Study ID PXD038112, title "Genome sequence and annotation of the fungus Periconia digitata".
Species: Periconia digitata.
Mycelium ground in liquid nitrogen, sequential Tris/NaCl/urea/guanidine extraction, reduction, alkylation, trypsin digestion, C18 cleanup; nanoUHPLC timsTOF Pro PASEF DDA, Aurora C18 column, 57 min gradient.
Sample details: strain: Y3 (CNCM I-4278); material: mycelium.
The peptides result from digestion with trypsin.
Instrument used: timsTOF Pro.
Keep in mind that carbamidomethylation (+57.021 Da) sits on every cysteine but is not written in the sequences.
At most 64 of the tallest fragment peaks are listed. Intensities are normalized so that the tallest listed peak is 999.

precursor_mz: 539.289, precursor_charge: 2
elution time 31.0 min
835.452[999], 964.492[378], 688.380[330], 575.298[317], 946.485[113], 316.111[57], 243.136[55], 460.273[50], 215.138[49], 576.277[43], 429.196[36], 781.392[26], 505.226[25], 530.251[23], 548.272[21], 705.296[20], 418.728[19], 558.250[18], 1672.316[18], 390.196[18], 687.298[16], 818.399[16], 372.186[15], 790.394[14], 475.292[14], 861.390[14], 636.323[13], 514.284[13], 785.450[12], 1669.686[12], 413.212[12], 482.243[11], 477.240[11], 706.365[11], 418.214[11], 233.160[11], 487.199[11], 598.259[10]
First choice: LEFIDEAIK [very strong]
Chemical formula: C50H80N10O16
Theoretical neutral mass: 1076.5754 Da
Share of listed intensity explained: 87%
Bond coverage: 6 of 8
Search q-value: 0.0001
From protein: Elongation factor 1-gamma (PDIGIT_LOCUS9541, A0A9W4XWR3)
Precursor neutral mass: 1076.563 Da
Order not shown by the fragments: E6-A7, I8-K9
Peak labels: a2 = 215.138 | b2 = 243.136 | int DEA = 316.111 | b3-H2O = 372.186 | b3 = 390.196 | int IDEA = 429.196 | y4 = 460.273 | int EFID = 505.226 | y5 = 575.298 | y6 = 688.380 | a7 = 790.394 | b7 = 818.399 | y7 = 835.452 | y8-H2O = 946.485 | y8 = 964.492